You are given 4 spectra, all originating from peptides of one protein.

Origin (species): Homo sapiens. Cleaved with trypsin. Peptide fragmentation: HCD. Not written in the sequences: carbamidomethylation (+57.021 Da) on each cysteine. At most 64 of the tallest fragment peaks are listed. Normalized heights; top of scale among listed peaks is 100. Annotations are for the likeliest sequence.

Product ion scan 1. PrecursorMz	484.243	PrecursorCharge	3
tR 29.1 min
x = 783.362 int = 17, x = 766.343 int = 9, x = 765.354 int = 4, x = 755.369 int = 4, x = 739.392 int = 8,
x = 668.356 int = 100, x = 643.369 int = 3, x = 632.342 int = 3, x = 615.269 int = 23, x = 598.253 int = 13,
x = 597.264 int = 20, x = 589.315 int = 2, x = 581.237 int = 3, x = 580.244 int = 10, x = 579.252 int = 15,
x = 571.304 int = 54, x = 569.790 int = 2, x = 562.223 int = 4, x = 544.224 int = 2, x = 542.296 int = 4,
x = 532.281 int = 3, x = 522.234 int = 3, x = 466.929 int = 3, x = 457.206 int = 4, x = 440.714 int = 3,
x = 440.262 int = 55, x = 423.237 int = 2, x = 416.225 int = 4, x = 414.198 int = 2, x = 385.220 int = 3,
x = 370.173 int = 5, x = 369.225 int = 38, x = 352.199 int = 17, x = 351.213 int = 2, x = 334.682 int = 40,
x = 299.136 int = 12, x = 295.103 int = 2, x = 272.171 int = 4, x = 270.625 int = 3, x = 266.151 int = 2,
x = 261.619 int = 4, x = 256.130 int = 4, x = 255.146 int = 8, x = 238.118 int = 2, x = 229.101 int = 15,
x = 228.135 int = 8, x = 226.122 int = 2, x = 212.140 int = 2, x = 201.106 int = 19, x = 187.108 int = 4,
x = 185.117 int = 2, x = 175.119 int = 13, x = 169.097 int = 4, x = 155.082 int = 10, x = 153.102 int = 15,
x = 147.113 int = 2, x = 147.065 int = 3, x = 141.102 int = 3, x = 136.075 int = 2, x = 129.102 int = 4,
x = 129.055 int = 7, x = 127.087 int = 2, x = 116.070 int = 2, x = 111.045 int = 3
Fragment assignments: {"y1 +R": 175.119, "y2 +P": 272.171, "y3 +P": 369.225, "y3^2": 185.117, "y4 +A": 440.262, "y5 +M": 571.304, "y6 +P": 668.356, "y6^2": 334.682, "y7 +A": 739.392, "b2 +PG": 155.082, "b3 +T": 256.130, "b4 +N": 370.173, "b5 +S": 457.206, "b7 +TG": 615.269, "b9 +PA": 783.362, "y2-NH3": 255.146, "y3-H2O": 351.213, "y3-NH3": 352.199, "y4-NH3": 423.237, "b3-H2O": 238.118, "b7-H2O": 597.264, "b7-NH3": 598.253, "b9-H2O": 765.354, "b9-NH3": 766.343, "a2": 127.087, "a3": 228.135, "a9": 755.369, "int(PA-CO)": 141.102, "int(PA)": 169.097, "int(PM-CO)": 201.106, "int(PM)": 229.101, "int(PAP)": 266.151}
Interpretation: PGTNSTGPAPMAPPR
ID confidence: 99%

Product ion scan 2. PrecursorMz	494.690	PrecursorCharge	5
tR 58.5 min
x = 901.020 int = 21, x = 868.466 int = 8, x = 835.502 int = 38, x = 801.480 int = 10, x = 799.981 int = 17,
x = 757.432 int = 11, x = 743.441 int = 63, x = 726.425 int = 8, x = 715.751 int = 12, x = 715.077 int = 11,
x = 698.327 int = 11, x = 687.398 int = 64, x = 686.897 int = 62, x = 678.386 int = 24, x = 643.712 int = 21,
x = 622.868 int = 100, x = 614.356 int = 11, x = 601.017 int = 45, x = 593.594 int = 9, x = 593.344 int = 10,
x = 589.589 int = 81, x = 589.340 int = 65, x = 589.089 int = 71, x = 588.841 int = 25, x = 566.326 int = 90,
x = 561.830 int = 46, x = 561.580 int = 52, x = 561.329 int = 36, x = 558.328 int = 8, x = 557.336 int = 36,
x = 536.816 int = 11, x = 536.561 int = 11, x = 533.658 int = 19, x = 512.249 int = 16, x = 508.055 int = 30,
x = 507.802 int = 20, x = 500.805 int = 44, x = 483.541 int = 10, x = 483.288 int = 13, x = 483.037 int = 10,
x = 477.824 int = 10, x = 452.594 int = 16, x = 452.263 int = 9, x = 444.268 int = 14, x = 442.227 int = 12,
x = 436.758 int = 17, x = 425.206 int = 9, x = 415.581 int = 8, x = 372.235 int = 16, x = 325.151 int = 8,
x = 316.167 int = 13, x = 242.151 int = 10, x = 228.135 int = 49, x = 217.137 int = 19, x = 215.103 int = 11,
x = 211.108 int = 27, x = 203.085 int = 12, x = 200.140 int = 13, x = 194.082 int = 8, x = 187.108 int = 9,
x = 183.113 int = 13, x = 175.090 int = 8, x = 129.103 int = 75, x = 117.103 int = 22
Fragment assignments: {"y6^2": 372.235, "y7^2 +E": 436.758, "y8^2 +K": 500.805, "y9^2 +M": 566.326, "y10^2 +I": 622.868, "y10^3": 415.581, "y11^2 +Q": 686.897, "y12^2 +L": 743.441, "y13^2 +I": 799.981, "y13^3": 533.658, "y14^2 +A": 835.502, "y14^3": 557.336, "y15^2 +M": 901.020, "y15^3": 601.017, "y16^3 +K": 643.712, "y18^3 +DV": 715.077, "b2 +VQ": 228.135, "b4 +VD": 442.227, "y10-NH3^2": 614.356, "y11-NH3^2": 678.386, "b2-NH3": 211.108, "b4-NH3": 425.206, "a2": 200.140, "int(MA-CO)": 175.090, "int(VD-CO)": 187.108, "int(MA)": 203.085, "int(VD)": 215.103, "int(LQ)": 242.151, "int(MAI)": 316.167, "int(KMAI)": 444.268, "y11^2+i": 687.398}
Interpretation: VQVDVKMAILQIMKELNKRGR
ID confidence: 99%

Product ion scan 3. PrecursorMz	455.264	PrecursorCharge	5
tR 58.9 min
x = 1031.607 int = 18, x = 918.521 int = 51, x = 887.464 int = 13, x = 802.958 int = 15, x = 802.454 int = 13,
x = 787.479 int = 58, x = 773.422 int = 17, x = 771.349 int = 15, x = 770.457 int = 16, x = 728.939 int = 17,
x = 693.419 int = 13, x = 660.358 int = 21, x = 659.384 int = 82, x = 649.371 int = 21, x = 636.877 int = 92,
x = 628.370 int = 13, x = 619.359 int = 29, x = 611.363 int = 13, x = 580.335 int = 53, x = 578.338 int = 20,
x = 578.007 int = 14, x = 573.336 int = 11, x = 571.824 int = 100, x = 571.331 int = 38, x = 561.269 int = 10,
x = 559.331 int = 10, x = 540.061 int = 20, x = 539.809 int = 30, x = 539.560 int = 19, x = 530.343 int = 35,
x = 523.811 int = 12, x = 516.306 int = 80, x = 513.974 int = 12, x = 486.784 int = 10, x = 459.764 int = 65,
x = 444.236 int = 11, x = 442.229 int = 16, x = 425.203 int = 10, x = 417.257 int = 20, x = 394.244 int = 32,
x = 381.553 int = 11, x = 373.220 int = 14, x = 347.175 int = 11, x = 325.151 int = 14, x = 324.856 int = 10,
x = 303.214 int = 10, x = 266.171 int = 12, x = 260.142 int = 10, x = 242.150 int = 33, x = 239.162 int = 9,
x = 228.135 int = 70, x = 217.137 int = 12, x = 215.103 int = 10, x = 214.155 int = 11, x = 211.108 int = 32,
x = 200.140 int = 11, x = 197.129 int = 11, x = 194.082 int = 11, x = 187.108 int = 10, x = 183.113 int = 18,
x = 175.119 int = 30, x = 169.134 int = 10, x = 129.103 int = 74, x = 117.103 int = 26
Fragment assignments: {"y1 +R": 175.119, "y2 +K": 303.214, "y3 +N": 417.257, "y4 +L": 530.343, "y5 +E": 659.384, "y6 +K": 787.479, "y6^2": 394.244, "y7 +M": 918.521, "y7^2": 459.764, "y8 +I": 1031.607, "y8^2": 516.306, "y9^2 +Q": 580.335, "y10^2 +L": 636.877, "y11^2 +I": 693.419, "y12^2 +A": 728.939, "y13^2 +M(+15.99)": 802.454, "y14^3 +K": 578.007, "y16^3 +DV": 649.371, "b2 +VQ": 228.135, "b4 +VD": 442.229, "b8": 887.464, "b8^2": 444.236, "y6-NH3": 770.457, "y9-H2O^2": 571.331, "y9-NH3^2": 571.824, "y10-NH3^2": 628.370, "b2-NH3": 211.108, "b4-NH3": 425.203, "a2": 200.140, "int(VD-CO)": 187.108, "int(LQ-CO)": 214.155, "int(VD)": 215.103, "int(LQ)": 242.150, "int(MK)": 260.142, "int(KM(+15.99)A)": 347.175, "y14^3+i": 578.338, "y13^2+i": 802.958}
Interpretation: VQVDVKM(+15.99)AILQIMKELNKR
ID confidence: 99%

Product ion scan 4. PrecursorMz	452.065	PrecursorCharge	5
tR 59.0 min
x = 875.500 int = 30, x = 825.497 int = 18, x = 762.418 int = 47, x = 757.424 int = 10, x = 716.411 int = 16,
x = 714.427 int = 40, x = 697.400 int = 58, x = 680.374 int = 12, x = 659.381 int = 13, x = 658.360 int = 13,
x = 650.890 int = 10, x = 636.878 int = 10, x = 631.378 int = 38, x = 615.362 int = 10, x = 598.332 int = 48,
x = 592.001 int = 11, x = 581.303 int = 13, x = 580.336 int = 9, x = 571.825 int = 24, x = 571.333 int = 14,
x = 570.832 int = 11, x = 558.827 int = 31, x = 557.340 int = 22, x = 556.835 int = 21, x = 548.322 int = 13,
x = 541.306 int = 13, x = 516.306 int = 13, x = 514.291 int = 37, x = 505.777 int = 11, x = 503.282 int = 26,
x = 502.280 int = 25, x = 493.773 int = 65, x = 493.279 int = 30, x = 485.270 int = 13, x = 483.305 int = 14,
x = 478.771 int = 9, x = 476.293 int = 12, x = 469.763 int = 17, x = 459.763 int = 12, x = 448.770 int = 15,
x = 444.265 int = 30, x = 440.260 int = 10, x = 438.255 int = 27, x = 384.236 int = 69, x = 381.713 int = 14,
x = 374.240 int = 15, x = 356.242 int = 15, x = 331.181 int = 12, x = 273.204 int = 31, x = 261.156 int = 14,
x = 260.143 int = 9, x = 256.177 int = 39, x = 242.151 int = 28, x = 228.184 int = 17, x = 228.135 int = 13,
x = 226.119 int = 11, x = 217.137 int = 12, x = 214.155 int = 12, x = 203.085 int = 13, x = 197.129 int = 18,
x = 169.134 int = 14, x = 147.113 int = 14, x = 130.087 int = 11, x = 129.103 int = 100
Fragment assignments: {"y1 +K": 147.113, "y2 +N": 261.156, "y3 +L": 374.240, "y4 +E": 503.282, "y5 +K": 631.378, "y6 +M": 762.418, "y6^2": 381.713, "y7 +I": 875.500, "y7^2": 438.255, "y8^2 +Q": 502.280, "y9^2 +L": 558.827, "y11^2 +AI": 650.890, "y12^2 +M": 716.411, "y15^3 +DVK": 592.001, "b2 +RV": 256.177, "b3 +Q": 384.236, "b4 +V": 483.305, "b5 +D": 598.332, "b6 +V": 697.400, "b7 +K": 825.497, "b8^2 +M": 478.771, "b9^2 +A": 514.291, "b10^2 +I": 570.832, "y1-H2O": 129.103, "y1-NH3": 130.087, "y4-H2O": 485.270, "y8-H2O^2": 493.279, "y8-NH3^2": 493.773, "b5-NH3": 581.303, "b6-NH3": 680.374, "b8-H2O^2": 469.763, "b9-NH3^2": 505.777, "a2": 228.184, "a3": 356.242, "int(MA)": 203.085, "int(LQ-CO)": 214.155, "int(VQ)": 228.135, "int(LQ)": 242.151, "int(KM)": 260.143, "int(KMA)": 331.181, "int(KMAI)": 444.265, "b10^2+i": 571.333}
Interpretation: RVQVDVKMAILQIMKELNK
ID confidence: 99%

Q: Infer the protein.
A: Transcription intermediary factor 1-beta (TRIM28, Q13263).

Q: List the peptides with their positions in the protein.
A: RVQVDVKMAILQIMKELNK (290-308), VQVDVKMAILQIMKELNKR (291-309), VQVDVKMAILQIMKELNKRGR (291-311), PGTNSTGPAPMAPPR (413-427).

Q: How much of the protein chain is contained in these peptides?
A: Covered: 37 of 835 residues = 4%.